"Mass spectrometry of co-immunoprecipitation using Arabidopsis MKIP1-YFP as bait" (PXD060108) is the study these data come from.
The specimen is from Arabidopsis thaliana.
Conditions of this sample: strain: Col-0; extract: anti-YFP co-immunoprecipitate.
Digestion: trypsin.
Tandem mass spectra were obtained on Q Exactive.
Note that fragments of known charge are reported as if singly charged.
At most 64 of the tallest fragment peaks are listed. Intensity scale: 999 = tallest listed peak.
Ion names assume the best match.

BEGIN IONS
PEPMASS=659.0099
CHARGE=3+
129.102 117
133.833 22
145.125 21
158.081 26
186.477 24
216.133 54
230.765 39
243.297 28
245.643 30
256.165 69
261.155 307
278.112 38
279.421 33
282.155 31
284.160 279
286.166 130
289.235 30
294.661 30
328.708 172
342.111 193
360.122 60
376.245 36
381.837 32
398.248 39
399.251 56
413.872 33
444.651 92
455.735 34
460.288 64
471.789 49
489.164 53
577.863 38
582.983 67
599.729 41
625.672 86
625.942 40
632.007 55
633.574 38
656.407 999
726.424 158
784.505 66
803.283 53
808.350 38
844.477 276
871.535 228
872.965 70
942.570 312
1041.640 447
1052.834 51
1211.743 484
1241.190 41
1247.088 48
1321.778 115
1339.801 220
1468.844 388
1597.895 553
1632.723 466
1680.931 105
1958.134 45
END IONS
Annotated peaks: [(216.133, "internal SK"), (328.708, "y6++"), (360.122, "b3-H2O"), (460.288, "y4"), (471.789, "y9++"), (489.164, "b4-H2O"), (577.863, "y11++"), (656.407, "y6"), (784.505, "y7"), (803.283, "b7-H2O"), (871.535, "y8"), (872.965, "y16++"), (942.570, "y9"), (1041.640, "y10"), (1211.743, "y12"), (1339.801, "y13"), (1468.844, "y14"), (1597.895, "y15"), (1680.931, "y16-CH4SO")]
Possible sequences:
1) ETM[Oxidation]EEQGLVASKPVAITR: high
Modified residues: oxidation on M3; Elemental formula: C83H143N23O30S; Intensity explained: 57%; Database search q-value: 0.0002; Observed mass: 1974.008 Da; Order not shown by the fragments: E1-T2, P13-V14, A15-R18